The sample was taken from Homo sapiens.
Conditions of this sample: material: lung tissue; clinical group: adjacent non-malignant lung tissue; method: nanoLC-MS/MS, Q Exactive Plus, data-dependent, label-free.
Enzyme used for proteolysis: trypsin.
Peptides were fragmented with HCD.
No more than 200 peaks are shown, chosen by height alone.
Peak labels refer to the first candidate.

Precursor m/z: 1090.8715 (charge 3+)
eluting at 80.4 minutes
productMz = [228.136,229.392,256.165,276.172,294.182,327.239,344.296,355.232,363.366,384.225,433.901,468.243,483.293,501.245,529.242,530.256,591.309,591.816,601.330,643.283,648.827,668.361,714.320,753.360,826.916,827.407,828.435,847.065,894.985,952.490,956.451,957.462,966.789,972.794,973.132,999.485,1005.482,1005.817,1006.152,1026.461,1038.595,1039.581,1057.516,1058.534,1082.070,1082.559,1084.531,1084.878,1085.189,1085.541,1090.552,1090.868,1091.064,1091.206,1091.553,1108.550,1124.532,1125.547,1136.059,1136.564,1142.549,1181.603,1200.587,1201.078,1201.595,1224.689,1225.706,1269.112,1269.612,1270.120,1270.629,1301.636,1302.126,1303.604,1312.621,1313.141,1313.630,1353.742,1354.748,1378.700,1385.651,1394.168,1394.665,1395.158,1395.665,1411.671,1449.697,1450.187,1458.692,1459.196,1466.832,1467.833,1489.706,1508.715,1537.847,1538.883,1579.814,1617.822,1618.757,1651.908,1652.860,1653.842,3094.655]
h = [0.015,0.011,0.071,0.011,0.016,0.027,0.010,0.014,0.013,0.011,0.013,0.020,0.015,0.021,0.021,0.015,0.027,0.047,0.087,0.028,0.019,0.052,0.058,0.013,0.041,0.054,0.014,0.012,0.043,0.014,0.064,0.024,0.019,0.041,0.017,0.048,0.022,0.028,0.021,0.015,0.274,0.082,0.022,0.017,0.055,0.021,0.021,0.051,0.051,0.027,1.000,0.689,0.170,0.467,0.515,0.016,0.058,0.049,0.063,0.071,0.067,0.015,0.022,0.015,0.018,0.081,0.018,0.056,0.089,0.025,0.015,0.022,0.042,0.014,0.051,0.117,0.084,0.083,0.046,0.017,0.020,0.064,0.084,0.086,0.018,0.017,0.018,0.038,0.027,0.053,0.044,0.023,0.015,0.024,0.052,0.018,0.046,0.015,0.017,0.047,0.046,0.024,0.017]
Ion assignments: y(22)++ M+1 (1269.61), y(24)++ M+2 (1395.16), y(24)++ M+1 (1394.67), y(20)++ M+1 (1136.56), b(3) (256.17), y(24)++ (1394.17), y(20)++ (1136.06), y(22)++ (1269.11), y(6) (668.36), y(23)++ (1312.62), parent-NH3+++ (1084.88), b(9) (999.49), y(10)++ M+1 (591.82), b(23)++ M+1 (1302.13), y(14)++ (826.92), y(25)-NH3++ M+1 (1450.19), y(26)+++ M+1 (1005.82), a(4) (327.24), y(10)++ (591.31), y(22)++ M+2 (1270.12), b(23)++ (1301.64), y(21)++ (1200.59), y(26)+++ (1005.48), y(28)+++ (1057.52), y(26)+++ M+2 (1006.15), parent-H2O+++ (1084.53), y(4) (468.24), y(24)-NH3++ (1385.65), y(11)++ (648.83), y(25)-NH3++ (1449.70), y(24)++ M+3 (1395.67), y(12) (1411.67), y(2) (294.18), y(22)++ M+3 (1270.63), b(15) (1617.82), y(10) (1181.60), b(5) (483.29), y(23)-H2O++ (1303.60), b(4) (355.23), y(2)-H2O (276.17), internal GVVQ (384.23)
Top candidate: VGVVQYSHEGTFEAIQLDDERIDSLSSFK isolated at M+1
Chance of being right: 90%
Modified residues: none | Theoretical neutral mass: 3268.5888 Da | Matched intensity: 22% | Bonds covered: 15 of 28 | From protein: Collagen alpha-2(VI) chain (COL6A2, P12110) | Location: 660-688 | Observed mass: 3269.593 Da (M+1 peak)